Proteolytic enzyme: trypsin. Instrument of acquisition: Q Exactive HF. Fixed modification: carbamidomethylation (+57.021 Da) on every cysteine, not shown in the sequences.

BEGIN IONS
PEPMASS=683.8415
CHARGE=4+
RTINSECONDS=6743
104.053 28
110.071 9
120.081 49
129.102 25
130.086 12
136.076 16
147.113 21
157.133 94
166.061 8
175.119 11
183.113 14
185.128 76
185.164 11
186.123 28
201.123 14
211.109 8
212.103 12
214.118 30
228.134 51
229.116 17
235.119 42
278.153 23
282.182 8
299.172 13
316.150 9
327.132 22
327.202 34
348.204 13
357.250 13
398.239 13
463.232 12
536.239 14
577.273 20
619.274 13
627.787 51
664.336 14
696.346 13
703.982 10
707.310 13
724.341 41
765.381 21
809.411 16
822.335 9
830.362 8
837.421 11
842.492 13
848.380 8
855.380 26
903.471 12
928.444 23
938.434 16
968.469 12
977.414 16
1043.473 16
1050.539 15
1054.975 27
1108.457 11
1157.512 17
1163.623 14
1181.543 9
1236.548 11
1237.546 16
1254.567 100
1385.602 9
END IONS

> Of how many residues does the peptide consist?
A total of 23 residues.

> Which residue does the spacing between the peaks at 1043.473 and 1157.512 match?
Spacing 114.039 -> asparagine (N), residue mass 114.043.

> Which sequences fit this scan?
- LALNVIPHIDNFMPNDYTKEEMK [0.99]

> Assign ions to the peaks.
immonium M	104.053
immonium H	110.071
immonium F	120.081
y1-H2O+	129.102
y1-NH3+	130.086
immonium Y	136.076
y1+	147.113
a2+	157.133
b2+	185.128
int(NV-CO)	186.123
int(ID-CO)	201.123
int(PN)	212.103
int(NV)	214.118
int(LN)	228.134
int(ID)	229.116
int(PH)	235.119
y2+	278.153
int(ALN)	299.172
int(PND)	327.132
int(LNV)	327.202
int(IPH)	348.204
int(ALNV)	398.239
int(PHID)	463.232
y4+	536.239
int(PHIDN)	577.273
y10-NH3++	619.274
y10++	627.787
y5+	664.336
int(PHIDNF)	724.341
y6+	765.381
y7+	928.444
y8+	1043.473
y17++	1054.975
y9+	1157.512
y10-H2O+	1236.548
y10-NH3+	1237.546
y10+	1254.567
y11+	1385.602

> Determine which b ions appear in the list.
b2.

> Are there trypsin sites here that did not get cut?
Yes, 1; the enzyme did not cut after K19.

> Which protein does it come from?
Aspartate-semialdehyde dehydrogenase (asd, A0AAI8QGU1), residues 197 to 219.